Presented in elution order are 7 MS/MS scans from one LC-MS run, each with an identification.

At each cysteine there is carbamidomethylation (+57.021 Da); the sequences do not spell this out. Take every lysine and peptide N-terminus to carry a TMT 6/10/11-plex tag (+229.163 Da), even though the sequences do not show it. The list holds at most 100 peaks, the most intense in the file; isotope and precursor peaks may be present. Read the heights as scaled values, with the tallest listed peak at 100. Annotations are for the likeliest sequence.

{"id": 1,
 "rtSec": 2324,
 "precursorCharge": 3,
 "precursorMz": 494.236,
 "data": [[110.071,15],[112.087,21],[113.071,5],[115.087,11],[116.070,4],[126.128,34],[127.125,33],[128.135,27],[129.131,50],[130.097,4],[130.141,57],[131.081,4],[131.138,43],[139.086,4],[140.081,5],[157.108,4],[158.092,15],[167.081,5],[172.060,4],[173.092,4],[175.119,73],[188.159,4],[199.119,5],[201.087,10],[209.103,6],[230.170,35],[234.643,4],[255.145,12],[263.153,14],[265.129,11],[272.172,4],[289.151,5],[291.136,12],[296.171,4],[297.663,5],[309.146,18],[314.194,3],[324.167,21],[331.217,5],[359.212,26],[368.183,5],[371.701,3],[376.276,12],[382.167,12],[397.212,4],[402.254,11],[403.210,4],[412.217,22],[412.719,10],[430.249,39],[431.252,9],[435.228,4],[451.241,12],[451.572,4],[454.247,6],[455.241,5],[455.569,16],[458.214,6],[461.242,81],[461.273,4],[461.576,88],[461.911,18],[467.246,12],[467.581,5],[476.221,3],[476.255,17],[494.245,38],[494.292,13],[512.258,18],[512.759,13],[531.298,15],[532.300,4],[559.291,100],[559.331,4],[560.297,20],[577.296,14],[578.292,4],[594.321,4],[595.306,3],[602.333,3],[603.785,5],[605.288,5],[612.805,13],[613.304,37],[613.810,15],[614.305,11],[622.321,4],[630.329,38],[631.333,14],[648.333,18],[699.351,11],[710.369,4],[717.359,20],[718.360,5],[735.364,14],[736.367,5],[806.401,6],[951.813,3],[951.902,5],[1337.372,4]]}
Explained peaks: 110.071 = immonium H, 112.087 = immonium R-NH3, 126.128 = tag reporter, 127.125 = tag reporter, 128.135 = tag reporter, 129.131 = tag reporter, 130.141 = tag reporter, 131.138 = tag reporter, 157.108 = y1-H2O, 158.092 = y1-NH3, 173.092 = int AE-CO, 175.119 = y1, 201.087 = int AE, 230.170 = cleaved tag, 234.643 = y3++, 263.153 = y4++, 297.663 = y5-H3PO4++, 314.194 = y2-NH3, 331.217 = y2, 359.212 = b1, 382.167 = y6++, 402.254 = a2, 412.217 = y8-H3PO4++, 412.719 = y8-H3PO4++ isotope, 430.249 = b2, 431.252 = b2 isotope, 461.242 = precursor-H3PO4+++, 461.576 = precursor-H3PO4+++ isotope, 461.911 = precursor-H3PO4+++ 2nd isotope, 512.258 = y10-H3PO4++, 512.759 = y10-H3PO4++ isotope, 531.298 = a3, 532.300 = a3 isotope, 559.291 = b3, 560.297 = b3 isotope, 594.321 = y5-H3PO4, 602.333 = a4, 630.329 = b4, 631.333 = b4 isotope, 699.351 = b5-H2O, 717.359 = b5, 718.360 = b5 isotope
Possible peptides:
1. EAEASAS[Phospho]GHRR picked at isotope +1 - 98%

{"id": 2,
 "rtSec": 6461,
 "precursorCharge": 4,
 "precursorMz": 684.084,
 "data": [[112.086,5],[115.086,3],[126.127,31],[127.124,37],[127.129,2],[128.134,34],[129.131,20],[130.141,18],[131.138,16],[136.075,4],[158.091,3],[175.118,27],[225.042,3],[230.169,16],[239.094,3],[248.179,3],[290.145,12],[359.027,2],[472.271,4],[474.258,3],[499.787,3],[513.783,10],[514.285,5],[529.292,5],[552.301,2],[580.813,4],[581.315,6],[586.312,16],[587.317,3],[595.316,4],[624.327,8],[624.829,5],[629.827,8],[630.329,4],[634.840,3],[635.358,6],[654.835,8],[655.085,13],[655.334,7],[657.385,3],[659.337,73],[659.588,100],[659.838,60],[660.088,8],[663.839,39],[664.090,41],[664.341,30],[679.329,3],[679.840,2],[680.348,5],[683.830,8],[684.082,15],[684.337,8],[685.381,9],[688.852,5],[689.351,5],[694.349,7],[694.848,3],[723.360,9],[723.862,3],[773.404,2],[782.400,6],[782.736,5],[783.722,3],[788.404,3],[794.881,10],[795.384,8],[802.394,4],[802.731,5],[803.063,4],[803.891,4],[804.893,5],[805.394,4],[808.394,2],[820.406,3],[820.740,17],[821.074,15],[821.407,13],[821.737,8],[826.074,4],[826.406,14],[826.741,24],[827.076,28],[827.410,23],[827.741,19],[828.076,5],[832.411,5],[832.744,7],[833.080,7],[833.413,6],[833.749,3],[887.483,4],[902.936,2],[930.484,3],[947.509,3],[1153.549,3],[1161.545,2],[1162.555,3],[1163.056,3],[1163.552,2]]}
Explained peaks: 112.086 = immonium R-NH3, 126.127 = tag reporter, 127.124 = tag reporter, 127.129 = tag reporter, 128.134 = tag reporter, 129.131 = tag reporter, 130.141 = tag reporter, 131.138 = tag reporter, 136.075 = immonium Y, 158.091 = y1-NH3, 175.118 = y1, 230.169 = cleaved tag, 290.145 = y2, 472.271 = b4, 474.258 = y7++, 513.783 = b10++, 514.285 = b10++ isotope, 529.292 = b5, 552.301 = y9++, 580.813 = y10++, 581.315 = y10++ isotope, 586.312 = b6, 587.317 = b6 isotope, 595.316 = b11++, 624.327 = y11++, 624.829 = y11++ isotope, 629.827 = b12-H3PO4++, 630.329 = b12-H3PO4++ isotope, 659.337 = precursor-H3PO4++++, 659.588 = precursor-H3PO4++++ isotope, 659.838 = precursor-H3PO4++++ 2nd isotope, 660.088 = precursor-H3PO4++++ 3rd isotope, 679.329 = precursor-H2O++++, 679.840 = y12-H2O++, 683.830 = precursor++++, 684.082 = precursor++++ isotope, 684.337 = precursor++++ 2nd isotope, 688.852 = y12++, 689.351 = y12++ isotope, 694.349 = b13-H3PO4++, 694.848 = b13-H3PO4++ isotope, 723.360 = y13-H3PO4++, 723.862 = y13-H3PO4++ isotope, 794.881 = b16-H3PO4++, 795.384 = b16-H3PO4++ isotope, 804.893 = y14-H3PO4++, 805.394 = y14-H3PO4++ isotope, 930.484 = y7-NH3, 947.509 = y7
Possible peptides:
1. GGGAGGVQGRYS[Phospho]ESGGVGGGKEDR picked at isotope +1 - 99%

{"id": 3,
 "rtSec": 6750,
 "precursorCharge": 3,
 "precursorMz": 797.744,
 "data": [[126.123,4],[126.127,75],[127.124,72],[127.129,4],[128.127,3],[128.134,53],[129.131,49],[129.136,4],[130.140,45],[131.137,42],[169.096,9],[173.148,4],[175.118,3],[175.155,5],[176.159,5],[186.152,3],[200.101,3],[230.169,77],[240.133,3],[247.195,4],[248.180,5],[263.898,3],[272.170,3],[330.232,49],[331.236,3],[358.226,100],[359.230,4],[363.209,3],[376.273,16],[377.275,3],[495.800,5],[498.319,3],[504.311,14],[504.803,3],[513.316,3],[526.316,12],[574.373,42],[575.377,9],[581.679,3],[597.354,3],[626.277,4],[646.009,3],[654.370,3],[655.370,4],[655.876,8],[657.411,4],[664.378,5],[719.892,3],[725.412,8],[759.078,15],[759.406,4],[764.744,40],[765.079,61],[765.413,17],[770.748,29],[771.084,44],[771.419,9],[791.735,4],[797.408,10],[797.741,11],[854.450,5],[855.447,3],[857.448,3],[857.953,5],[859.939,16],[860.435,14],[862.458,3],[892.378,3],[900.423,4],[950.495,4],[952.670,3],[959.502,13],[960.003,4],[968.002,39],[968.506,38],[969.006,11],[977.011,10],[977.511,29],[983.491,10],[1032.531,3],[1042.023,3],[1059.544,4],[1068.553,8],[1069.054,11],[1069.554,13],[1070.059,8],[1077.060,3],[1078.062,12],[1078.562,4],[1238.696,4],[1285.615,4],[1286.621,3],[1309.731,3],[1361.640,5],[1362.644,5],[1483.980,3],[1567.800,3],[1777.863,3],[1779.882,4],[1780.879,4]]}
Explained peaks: 126.123 = tag reporter, 126.127 = tag reporter, 127.124 = tag reporter, 127.129 = tag reporter, 128.127 = tag reporter, 128.134 = tag reporter, 129.131 = tag reporter, 129.136 = tag reporter, 130.140 = tag reporter, 131.137 = tag reporter, 169.096 = int PA, 200.101 = int AAG, 230.169 = cleaved tag, 240.133 = int PAA, 330.232 = a1, 331.236 = a1 isotope, 358.226 = b1, 359.230 = b1 isotope, 376.273 = y1, 377.275 = y1 isotope, 498.319 = a3, 504.311 = y7-H3PO4++, 526.316 = b3, 574.373 = y3, 575.377 = y3 isotope, 597.354 = b4, 654.370 = b5, 655.370 = y11-H3PO4++, 655.876 = y11-H3PO4++ isotope, 657.411 = y4-H3PO4, 719.892 = y12-H3PO4++, 725.412 = b6, 764.744 = precursor-H3PO4+++, 765.079 = precursor-H3PO4+++ isotope, 765.413 = precursor-H3PO4+++ 2nd isotope, 791.735 = precursor-NH3+++, 797.408 = precursor+++, 797.741 = precursor+++ isotope, 854.450 = b7, 855.447 = b7 isotope, 859.939 = b16-H3PO4++, 860.435 = b16-H3PO4++ isotope, 968.002 = y18-H3PO4++, 968.506 = y18-H3PO4++ isotope, 969.006 = y18-H3PO4++ 2nd isotope, 983.491 = b8, 1238.696 = y10-H3PO4, 1285.615 = b12, 1286.621 = b12 isotope, 1309.731 = y11-H3PO4, 1567.800 = y13-H3PO4
Possible peptides:
1. QPAAGAEEAGSSPPRT[Phospho]PTK picked at isotope +1 - 98%

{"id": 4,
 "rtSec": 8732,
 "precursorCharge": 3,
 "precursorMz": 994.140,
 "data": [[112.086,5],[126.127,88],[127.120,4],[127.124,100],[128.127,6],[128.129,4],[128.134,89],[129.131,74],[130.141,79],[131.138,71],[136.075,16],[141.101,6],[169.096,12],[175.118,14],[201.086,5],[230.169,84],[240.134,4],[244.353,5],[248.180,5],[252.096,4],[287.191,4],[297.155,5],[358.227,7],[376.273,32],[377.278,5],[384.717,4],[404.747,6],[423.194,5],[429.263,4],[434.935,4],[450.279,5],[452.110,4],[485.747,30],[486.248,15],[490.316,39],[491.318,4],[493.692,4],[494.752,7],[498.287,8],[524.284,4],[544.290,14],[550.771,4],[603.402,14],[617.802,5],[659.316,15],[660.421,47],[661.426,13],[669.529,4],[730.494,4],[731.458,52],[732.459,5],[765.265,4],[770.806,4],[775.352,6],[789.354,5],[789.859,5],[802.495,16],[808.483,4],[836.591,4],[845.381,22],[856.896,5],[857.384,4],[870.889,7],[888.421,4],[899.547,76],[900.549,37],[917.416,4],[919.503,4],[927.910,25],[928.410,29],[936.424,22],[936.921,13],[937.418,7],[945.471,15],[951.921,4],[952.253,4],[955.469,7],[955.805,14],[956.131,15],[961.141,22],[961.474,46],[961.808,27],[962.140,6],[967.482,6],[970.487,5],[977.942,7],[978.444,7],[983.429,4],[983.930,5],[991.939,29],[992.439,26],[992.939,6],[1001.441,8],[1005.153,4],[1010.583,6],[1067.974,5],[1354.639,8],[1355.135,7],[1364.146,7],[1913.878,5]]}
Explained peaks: 112.086 = immonium R-NH3, 126.127 = tag reporter, 127.120 = tag reporter, 127.124 = tag reporter, 128.127 = tag reporter, 128.129 = tag reporter, 128.134 = tag reporter, 129.131 = tag reporter, 130.141 = tag reporter, 131.138 = tag reporter, 136.075 = immonium Y, 141.101 = int PA-CO, 169.096 = int PA, 230.169 = cleaved tag, 240.134 = int PAA, 287.191 = b1, 297.155 = int QPA, 358.227 = b2, 376.273 = y1, 377.278 = y1 isotope, 384.717 = b6-H3PO4++, 429.263 = b3, 450.279 = y7++, 485.747 = b8-H3PO4++, 486.248 = b8-H3PO4++ isotope, 490.316 = y2, 491.318 = y2 isotope, 498.287 = b4-H3PO4, 524.284 = int PAAGLN, 603.402 = y3, 660.421 = y4, 661.426 = y4 isotope, 731.458 = y5, 732.459 = y5 isotope, 789.354 = b15-H3PO4++, 789.859 = b15-H3PO4++ isotope, 802.495 = y6, 870.889 = b16-H3PO4++, 899.547 = y7, 900.549 = y7 isotope, 927.910 = b17-H3PO4++, 928.410 = b17-H3PO4++ isotope, 961.141 = precursor-H3PO4+++, 961.474 = precursor-H3PO4+++ isotope, 961.808 = precursor-H3PO4+++ 2nd isotope, 962.140 = precursor-H3PO4+++ 3rd isotope, 970.487 = b8-H3PO4, 991.939 = b18-H3PO4++, 992.439 = b18-H3PO4++ isotope, 992.939 = b18-H3PO4++ 2nd isotope, 1010.583 = y8-NH3
Possible peptides:
1. GAAS[Phospho]NRSDEYGGGGSYNQPAAGLNK picked at isotope +1 - 90%
2. GAASNRSDEYGGGGS[Phospho]YNQPAAGLNK picked at isotope +1 - 5%
These differ only in where the modification sits.

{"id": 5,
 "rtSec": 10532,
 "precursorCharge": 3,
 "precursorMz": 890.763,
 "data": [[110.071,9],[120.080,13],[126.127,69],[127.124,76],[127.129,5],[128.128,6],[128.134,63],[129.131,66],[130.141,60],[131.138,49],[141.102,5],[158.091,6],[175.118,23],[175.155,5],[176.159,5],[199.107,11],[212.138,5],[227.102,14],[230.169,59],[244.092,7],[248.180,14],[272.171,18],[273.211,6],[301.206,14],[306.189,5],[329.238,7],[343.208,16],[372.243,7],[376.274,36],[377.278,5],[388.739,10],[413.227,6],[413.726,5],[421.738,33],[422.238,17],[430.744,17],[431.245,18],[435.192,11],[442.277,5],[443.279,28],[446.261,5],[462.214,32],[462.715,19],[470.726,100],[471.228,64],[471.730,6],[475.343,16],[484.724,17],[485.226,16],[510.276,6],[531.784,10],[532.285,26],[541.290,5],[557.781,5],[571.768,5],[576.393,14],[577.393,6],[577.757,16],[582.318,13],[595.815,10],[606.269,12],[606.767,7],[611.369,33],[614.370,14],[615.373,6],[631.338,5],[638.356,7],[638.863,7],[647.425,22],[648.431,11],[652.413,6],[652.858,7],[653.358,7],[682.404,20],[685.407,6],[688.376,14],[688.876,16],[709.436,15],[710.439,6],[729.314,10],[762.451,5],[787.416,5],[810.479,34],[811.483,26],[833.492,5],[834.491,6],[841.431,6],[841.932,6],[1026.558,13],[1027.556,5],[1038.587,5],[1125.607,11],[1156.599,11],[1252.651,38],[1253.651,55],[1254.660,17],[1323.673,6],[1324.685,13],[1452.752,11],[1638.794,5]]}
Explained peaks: 120.080 = immonium F, 126.127 = tag reporter, 127.124 = tag reporter, 127.129 = tag reporter, 128.128 = tag reporter, 128.134 = tag reporter, 129.131 = tag reporter, 130.141 = tag reporter, 131.138 = tag reporter, 158.091 = y1-NH3, 175.118 = y1, 230.169 = cleaved tag, 272.171 = y2, 343.208 = y3, 442.277 = y4, 446.261 = b2-H3PO4, 631.338 = b4-H3PO4, 652.413 = y6, 709.436 = y7, 710.439 = y7 isotope, 729.314 = b4, 810.479 = y8, 811.483 = y8 isotope, 1026.558 = y10, 1027.556 = y10 isotope, 1252.651 = y12, 1253.651 = y12 isotope, 1254.660 = y12 2nd isotope, 1323.673 = y13, 1324.685 = y13 isotope
Possible peptides:
1. S[Phospho]FANM[Oxidation]GVADGAAPETDTGPLVAPR picked at isotope +1 - 90%

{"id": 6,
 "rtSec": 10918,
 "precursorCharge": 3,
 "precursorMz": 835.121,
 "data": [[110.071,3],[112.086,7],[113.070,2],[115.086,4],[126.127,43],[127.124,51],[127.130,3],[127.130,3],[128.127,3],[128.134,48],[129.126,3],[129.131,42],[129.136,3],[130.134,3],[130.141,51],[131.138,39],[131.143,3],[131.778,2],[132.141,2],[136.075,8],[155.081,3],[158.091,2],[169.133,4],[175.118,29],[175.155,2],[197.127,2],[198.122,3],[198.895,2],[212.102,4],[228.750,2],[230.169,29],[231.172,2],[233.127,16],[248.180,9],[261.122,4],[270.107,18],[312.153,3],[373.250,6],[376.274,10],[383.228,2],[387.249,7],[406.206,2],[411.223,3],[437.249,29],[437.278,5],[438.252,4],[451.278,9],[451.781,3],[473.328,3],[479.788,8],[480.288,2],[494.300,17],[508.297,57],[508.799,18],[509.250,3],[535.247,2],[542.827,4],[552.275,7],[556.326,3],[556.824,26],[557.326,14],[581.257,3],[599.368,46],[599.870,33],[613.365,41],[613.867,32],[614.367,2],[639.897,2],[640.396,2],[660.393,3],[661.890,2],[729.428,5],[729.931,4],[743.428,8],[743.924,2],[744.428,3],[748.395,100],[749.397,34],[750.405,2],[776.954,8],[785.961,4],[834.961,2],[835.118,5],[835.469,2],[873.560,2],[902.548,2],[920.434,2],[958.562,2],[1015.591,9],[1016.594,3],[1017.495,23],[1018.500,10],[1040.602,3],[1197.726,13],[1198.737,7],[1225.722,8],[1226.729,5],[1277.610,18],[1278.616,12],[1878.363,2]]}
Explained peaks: 112.086 = immonium R-NH3, 126.127 = tag reporter, 127.124 = tag reporter, 127.130 = tag reporter, 127.130 = tag reporter, 128.127 = tag reporter, 128.134 = tag reporter, 129.126 = tag reporter, 129.131 = tag reporter, 129.136 = tag reporter, 130.134 = tag reporter, 130.141 = tag reporter, 131.138 = tag reporter, 131.143 = tag reporter, 132.141 = tag reporter isotope, 136.075 = immonium Y, 155.081 = int GP, 158.091 = y1-NH3, 169.133 = int PV-CO, 175.118 = y1, 197.127 = int PV, 212.102 = int GGP, 230.169 = cleaved tag, 231.172 = cleaved tag isotope, 233.127 = int PY-CO, 261.122 = int PY, 270.107 = int PGD, 312.153 = int DPV, 387.249 = b3++, 411.223 = int PVDV, 437.249 = y3, 438.252 = y3 isotope, 451.278 = b4++, 451.781 = b4++ isotope, 479.788 = b5++, 480.288 = b5++ isotope, 508.297 = b6++, 508.799 = b6++ isotope, 509.250 = y9++, 535.247 = y4-NH3, 552.275 = y4, 556.824 = b7++, 557.326 = b7++ isotope, 581.257 = int PGDPVD, 613.365 = b8++, 613.867 = b8++ isotope, 614.367 = b8++ 2nd isotope, 661.890 = b9++, 743.428 = b10++, 743.924 = b10++ isotope, 744.428 = b10++ 2nd isotope, 748.395 = y6, 749.397 = y6 isotope, 750.405 = y6 2nd isotope, 920.434 = y8, 958.562 = b5, 1015.591 = b6, 1016.594 = b6 isotope, 1017.495 = y9, 1018.500 = y9 isotope, 1197.726 = a8, 1198.737 = a8 isotope, 1225.722 = b8, 1226.729 = b8 isotope, 1277.610 = y11, 1278.616 = y11 isotope
Possible peptides:
1. GKEQGGPLPYPGDPVDVYR picked at isotope +1 - 99%

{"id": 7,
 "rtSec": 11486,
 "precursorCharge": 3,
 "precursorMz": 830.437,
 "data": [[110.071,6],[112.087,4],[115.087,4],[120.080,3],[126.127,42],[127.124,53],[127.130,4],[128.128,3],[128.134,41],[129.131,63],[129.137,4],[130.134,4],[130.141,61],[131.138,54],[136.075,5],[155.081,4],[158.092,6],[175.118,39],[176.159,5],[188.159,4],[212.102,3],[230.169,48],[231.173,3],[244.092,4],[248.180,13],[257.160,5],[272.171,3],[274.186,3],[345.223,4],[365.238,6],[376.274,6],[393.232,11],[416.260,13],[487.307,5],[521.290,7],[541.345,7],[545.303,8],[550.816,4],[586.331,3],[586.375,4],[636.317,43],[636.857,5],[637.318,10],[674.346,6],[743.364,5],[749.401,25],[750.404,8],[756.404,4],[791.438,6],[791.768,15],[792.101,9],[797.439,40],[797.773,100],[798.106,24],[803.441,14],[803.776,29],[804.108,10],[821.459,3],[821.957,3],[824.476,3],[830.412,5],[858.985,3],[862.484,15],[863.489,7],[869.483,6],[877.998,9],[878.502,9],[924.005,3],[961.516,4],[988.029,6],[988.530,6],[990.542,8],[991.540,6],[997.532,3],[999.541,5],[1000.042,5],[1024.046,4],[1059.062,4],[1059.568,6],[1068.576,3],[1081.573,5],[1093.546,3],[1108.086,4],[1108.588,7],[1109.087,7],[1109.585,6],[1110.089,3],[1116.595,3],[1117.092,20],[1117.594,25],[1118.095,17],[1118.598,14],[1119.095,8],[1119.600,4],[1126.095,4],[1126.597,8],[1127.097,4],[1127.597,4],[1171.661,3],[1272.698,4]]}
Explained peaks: 112.087 = immonium R-NH3, 126.127 = tag reporter, 127.124 = tag reporter, 127.130 = tag reporter, 128.128 = tag reporter, 128.134 = tag reporter, 129.131 = tag reporter, 129.137 = tag reporter, 130.134 = tag reporter, 130.141 = tag reporter, 131.138 = tag reporter, 136.075 = immonium Y, 158.092 = y1-NH3, 175.118 = y1, 230.169 = cleaved tag, 231.173 = cleaved tag isotope, 244.092 = int QD, 257.160 = y2-NH3, 274.186 = y2, 345.223 = y3, 365.238 = a1, 393.232 = b1, 416.260 = y4, 521.290 = b2, 545.303 = y5, 550.816 = y8-H3PO4++, 586.331 = y9-H3PO4++, 636.317 = b3, 636.857 = y10-H3PO4++, 637.318 = b3 isotope, 674.346 = y6, 743.364 = y7-H3PO4, 749.401 = b4, 750.404 = b4 isotope, 797.439 = precursor-H3PO4+++, 797.773 = precursor-H3PO4+++ isotope, 798.106 = precursor-H3PO4+++ 2nd isotope, 821.459 = y13-H3PO4++, 821.957 = y13-H3PO4++ isotope, 824.476 = b10++, 858.985 = b11-H3PO4++, 862.484 = b5, 863.489 = b5 isotope, 877.998 = y14-H3PO4++, 878.502 = y14-H3PO4++ isotope, 988.029 = b13-H3PO4++, 988.530 = b13-H3PO4++ isotope, 990.542 = b6, 991.540 = b6 isotope, 999.541 = y16-H3PO4++, 1000.042 = y16-H3PO4++ isotope, 1059.062 = b15-H3PO4++, 1059.568 = b15-H3PO4++ isotope, 1108.588 = b16-H3PO4++, 1109.087 = b16-H3PO4++ isotope, 1109.585 = b16-H3PO4++ 2nd isotope, 1110.089 = b16-H3PO4++ 3rd isotope, 1171.661 = y9-H3PO4
Possible peptides:
1. YQDLLQQTAKS[Phospho]EEAAVR picked at isotope +1 - 99%

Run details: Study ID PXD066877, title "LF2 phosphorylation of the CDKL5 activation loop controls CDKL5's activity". The analysed material came from Chlamydomonas reinhardtii. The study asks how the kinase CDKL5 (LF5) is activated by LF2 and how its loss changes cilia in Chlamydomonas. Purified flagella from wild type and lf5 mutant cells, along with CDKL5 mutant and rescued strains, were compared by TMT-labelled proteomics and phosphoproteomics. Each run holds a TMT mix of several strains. The sample: method: TMT 6-plex, Q Exactive Plus. Digestion was done with trypsin. The data were collected using HCD fragmentation.